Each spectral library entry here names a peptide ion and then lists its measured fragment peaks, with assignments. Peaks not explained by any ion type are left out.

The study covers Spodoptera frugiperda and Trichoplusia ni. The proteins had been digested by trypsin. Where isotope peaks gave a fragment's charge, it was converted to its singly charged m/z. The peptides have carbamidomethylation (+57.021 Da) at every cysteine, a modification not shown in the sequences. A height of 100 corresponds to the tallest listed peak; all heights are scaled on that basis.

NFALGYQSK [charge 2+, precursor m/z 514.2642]
<peaks>
120.081,23 <immonium F>;
129.102,6 <y1-H2O>;
130.086,1 <y1-NH3>;
136.076,6 <immonium Y>;
143.118,8 <internal-LG-CO>;
147.113,4 <y1>;
157.133,2 <internal-AL-CO>;
171.113,2 <internal-LG>;
185.129,2 <internal-AL>;
191.118,2 <internal-FA-CO>;
198.088,1 <internal-QS-H2O>;
216.097,9 <internal-QS>;
216.134,2 <y2-H2O>;
219.113,5 <internal-FA>;
221.092,2 <internal-GY>;
234.124,79 <a2>;
234.146,8 <y2>;
242.150,2 <internal-ALG>;
245.093,8 <b2-NH3>;
262.119,43 <b2>;
292.130,2 <internal-YQ>;
315.146,5 <b3-H2O>;
316.130,6 <b3-NH3>;
333.157,42 <b3>;
344.192,8 <y3-H2O>;
345.177,10 <y3-NH3>;
349.152,6 <internal-GYQ>;
362.203,10 <y3>;
462.234,10 <internal-LGYQ>;
525.270,10 <y4>;
582.289,64 <y5>;
677.356,1 <y6-H2O>;
695.372,62 <y6>;
766.411,100 <y7>;
913.468,4 <y8>
</peaks>
Estimated confidence: high